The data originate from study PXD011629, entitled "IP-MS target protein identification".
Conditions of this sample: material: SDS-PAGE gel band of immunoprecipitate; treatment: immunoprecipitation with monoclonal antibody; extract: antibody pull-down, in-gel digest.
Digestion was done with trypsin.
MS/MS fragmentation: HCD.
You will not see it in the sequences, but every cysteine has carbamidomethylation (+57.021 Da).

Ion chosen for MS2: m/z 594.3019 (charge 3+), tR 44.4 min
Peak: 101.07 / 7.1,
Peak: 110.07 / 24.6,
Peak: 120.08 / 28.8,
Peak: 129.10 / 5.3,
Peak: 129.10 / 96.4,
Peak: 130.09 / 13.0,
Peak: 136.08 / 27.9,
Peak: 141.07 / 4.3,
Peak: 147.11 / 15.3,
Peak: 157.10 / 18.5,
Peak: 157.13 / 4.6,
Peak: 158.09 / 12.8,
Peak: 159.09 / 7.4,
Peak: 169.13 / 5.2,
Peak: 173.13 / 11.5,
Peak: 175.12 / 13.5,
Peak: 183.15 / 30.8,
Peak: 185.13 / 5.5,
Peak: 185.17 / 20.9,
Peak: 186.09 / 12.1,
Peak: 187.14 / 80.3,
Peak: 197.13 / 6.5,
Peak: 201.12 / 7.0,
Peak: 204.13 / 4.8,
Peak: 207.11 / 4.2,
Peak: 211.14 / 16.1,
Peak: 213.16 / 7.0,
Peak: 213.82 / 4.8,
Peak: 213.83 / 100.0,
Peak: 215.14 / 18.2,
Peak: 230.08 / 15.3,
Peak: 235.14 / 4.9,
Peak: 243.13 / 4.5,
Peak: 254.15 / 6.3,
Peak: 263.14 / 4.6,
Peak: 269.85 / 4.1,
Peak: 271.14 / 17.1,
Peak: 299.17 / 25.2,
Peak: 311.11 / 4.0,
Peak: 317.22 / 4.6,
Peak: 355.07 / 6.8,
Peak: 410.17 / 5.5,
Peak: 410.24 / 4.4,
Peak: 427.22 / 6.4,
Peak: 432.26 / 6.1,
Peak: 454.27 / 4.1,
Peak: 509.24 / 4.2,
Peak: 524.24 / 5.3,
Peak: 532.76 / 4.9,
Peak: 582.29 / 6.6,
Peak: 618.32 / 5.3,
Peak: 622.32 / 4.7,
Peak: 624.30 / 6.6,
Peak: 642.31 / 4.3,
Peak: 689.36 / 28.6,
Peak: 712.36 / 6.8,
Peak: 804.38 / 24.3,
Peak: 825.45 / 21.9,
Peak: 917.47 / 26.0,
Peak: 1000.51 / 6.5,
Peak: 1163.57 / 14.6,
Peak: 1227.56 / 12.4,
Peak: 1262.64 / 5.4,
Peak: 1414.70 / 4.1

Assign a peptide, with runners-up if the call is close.
GVNAIVYM(ox)IDAADREK
Reliability: 0.99

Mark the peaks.
129.10 [a2], 689.36 [y6], 136.08 [immonium Y], 917.47 [y8], 299.17 [internal NAI], 804.38 [y7], 157.10 [b2], 271.14 [b3], 147.11 [y1], 1163.57 [b11], 130.09 [y1-NH3], 1227.56 [y10], 1000.51 [y9-CH4SO], 432.26 [y3], 410.17 [internal VYM(ox)], 1262.64 [y11-CH4SO], 524.24 [y9-NH3++], 618.32 [y5], 532.76 [y9++]

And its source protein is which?
ADP-ribosylation factor-like protein 8B (ARL8B, Q9NVJ2, Homo sapiens), residues 88 to 103.